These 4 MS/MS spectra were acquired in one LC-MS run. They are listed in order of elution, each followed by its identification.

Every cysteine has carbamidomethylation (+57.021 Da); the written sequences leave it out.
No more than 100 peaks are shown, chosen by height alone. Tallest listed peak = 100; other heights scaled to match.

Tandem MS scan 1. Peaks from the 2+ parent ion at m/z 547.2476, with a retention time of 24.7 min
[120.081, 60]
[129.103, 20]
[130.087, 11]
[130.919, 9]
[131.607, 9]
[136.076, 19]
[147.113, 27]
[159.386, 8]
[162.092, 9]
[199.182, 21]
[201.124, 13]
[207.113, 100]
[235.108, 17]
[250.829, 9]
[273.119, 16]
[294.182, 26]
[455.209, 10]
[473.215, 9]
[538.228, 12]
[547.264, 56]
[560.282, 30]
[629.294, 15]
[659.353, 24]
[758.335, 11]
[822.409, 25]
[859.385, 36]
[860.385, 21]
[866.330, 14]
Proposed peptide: SFTEDGYFK (confident, 99%)
Molecular formula: C51H68N10O17; Share of listed intensity explained: 57%; Bonds covered: 5 of 8
Fragment matches: 147.113 [y1 +K], 294.182 [y2 +F], 629.294 [y5 +DGY], 758.335 [y6 +E], 859.385 [y7 +T], 235.108 [b2 +SF], 129.103 [y1-18], 130.087 [y1-17], 207.113 [a2], 120.081 [immonium F], 136.076 [immonium Y], 860.385 [y7 iso1]

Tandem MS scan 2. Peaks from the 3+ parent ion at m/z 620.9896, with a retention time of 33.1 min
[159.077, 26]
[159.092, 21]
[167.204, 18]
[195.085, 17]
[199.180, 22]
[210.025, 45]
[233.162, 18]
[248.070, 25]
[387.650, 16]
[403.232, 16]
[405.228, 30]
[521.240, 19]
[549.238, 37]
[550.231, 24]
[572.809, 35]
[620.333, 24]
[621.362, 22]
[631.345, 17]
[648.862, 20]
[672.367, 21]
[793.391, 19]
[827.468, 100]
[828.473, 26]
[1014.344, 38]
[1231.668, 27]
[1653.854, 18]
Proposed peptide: GTDNIEPHGIPVDLLDR (fairly confident, 90%)
Molecular formula: C80H129N23O28; Share of listed intensity explained: 31%; Bonds covered: 4 of 16
Fragment matches: 403.232 [y3 +LDR], 631.345 [y5 +DL], 827.468 [y7 +PV], 159.077 [b2 +GT], 405.228 [y7-18(2+)], 828.473 [y7 iso1]

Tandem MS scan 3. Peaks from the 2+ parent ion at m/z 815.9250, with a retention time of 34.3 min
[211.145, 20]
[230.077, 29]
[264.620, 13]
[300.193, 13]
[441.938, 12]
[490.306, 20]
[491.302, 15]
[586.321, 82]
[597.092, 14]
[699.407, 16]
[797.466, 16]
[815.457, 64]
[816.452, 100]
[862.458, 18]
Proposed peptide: DNNVNVIYIPLDNK (fairly confident, 90%)
Molecular formula: C72H115N19O24; Share of listed intensity explained: 38%; Bonds covered: 4 of 13
Fragment matches: 586.321 [y5], 699.407 [y6 +I], 862.458 [y7 +Y], 230.077 [b2 +DN], 211.145 [internal IP]

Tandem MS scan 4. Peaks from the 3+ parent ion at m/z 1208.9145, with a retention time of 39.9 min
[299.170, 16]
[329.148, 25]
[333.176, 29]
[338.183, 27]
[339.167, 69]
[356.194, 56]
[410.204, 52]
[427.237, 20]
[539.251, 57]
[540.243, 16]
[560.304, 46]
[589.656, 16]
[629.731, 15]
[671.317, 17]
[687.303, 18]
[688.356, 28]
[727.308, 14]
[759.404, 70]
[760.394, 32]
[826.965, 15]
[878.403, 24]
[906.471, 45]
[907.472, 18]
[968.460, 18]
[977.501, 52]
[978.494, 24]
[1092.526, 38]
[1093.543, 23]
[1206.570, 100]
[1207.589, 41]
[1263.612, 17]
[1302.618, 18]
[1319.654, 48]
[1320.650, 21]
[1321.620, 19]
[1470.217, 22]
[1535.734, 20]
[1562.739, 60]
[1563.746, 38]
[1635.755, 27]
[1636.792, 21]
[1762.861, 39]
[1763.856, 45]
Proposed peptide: QVQAEMGQIDSDKDGFISLNELNDAFAQNLDAK (fairly confident, 90%)
Molecular formula: C154H242N42O57S; Share of listed intensity explained: 74%; Bonds covered: 14 of 32
Fragment matches: 333.176 [y3 +DAK], 560.304 [y5 +NL], 688.356 [y6 +Q], 759.404 [y7 +A], 906.471 [y8 +F], 977.501 [y9 +A], 1092.526 [y10 +D], 1206.570 [y11 +N], 1319.654 [y12 +L], 1562.739 [y14 +NE], 1762.861 [y16 +SL], 356.194 [b3 +QVQ], 427.237 [b4 +A], 687.303 [b6 +EM], 1302.618 [y12-17], 338.183 [b3-18], 339.167 [b3-17], 410.204 [b4-17], 539.251 [b5-17], 727.308 [b7-17], 968.460 [b9-17], 299.170 [internal VQA], 907.472 [y8 iso1], 1320.650 [y12 iso1], 1563.746 [y14 iso1], 1763.856 [y16 iso1]

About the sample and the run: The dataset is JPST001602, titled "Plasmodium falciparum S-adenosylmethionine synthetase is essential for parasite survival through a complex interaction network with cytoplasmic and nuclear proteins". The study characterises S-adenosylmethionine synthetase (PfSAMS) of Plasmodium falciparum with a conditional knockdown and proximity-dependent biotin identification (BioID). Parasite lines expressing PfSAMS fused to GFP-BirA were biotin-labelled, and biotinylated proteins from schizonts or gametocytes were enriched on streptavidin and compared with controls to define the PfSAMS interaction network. The digest was prepared with trypsin. Tandem mass spectra were obtained by HCD.